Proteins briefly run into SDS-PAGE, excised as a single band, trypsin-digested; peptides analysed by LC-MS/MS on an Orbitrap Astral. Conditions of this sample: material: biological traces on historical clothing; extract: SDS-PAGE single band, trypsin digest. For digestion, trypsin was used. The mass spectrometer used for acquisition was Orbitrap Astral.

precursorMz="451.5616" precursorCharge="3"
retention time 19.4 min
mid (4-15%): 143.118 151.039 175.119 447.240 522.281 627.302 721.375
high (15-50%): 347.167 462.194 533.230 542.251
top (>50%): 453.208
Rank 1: VAVHWQVADGDR (prob. 99%)
Formula: C59H89N19O18 | Matched intensity: 52% | Bonds covered: 7 of 11 | Order taken from the database: A2-V3, H4-Q6, G10-D11
Ion assignments:
175.119: y1
347.167: y3
462.194: y4
533.230: y5
542.251: y9²⁺
627.302: y11²⁺
721.375: b6
143.118: a2